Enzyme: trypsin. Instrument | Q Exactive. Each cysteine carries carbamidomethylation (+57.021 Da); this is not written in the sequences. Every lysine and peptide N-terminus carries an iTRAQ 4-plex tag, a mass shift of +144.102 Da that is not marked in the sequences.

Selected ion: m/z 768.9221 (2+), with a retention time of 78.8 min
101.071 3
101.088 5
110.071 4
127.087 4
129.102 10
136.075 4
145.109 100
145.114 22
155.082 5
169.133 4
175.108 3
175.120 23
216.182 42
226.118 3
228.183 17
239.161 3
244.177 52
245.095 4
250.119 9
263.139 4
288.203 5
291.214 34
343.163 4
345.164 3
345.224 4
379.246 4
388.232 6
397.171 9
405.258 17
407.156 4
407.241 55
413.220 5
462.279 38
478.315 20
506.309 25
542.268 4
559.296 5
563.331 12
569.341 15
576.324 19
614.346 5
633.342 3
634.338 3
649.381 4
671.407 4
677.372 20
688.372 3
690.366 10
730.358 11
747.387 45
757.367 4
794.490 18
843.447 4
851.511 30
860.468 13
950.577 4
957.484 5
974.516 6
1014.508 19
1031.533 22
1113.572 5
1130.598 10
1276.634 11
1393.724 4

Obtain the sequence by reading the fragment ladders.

Precursor m/z 768.9221 at 2+ works out to 1535.830 Da neutral mass.

y series, read from the C-terminus, starting from water plus a proton (19.018):
y1 291.214: +272.196 = K(+144.10)
y2 405.258: +114.044 = N
y3 462.279: +57.021 = G
y4 576.324: +114.045 = N
y5 690.366: +114.042 = N
y6 747.387: +57.021 = G
y7 860.468: +113.081 = L/I
y8 974.516: +114.048 = N
y9 1031.533: +57.017 = G
y10 1130.598: +99.065 = V
From: last y ion; to: whole peptide (MH+); difference: 406.24 = tentatively V + Y, after taking off the terminal +144.10, order unknown

Start at 1.007 (a proton) and follow the b series from the N-terminus:
b1 244.177: +243.170 = V with the terminal +144.10
b2 407.241: +163.064 = Y
b3 506.309: +99.068 = V
b4 563.331: +57.022 = G
b5 677.372: +114.041 = N

VYVGNLGNNGNK is the matched peptide, and its calculated mass is 1535.830 Da. Caveat: nothing in these steps tells L from I.

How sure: 99%
Ions assigned: Imm-Y 136.075, cleaved tag 145.109, a1 216.182, b1 244.177, int. YV 263.139, y1 291.214, a2 379.246, y2-17 388.232, y2 405.258, b2 407.241, y3 462.279, a3 478.315, b3 506.309, y4-17 559.296, b4 563.331, y4 576.324, a5 649.381, b5 677.372, y5 690.366, y6-17 730.358, y6 747.387, y7-17 843.447, y7 860.468, y8-17 957.484, y8 974.516, y9-17 1014.508, y9 1031.533, y10-17 1113.572, y10 1130.598, y11-17 1276.634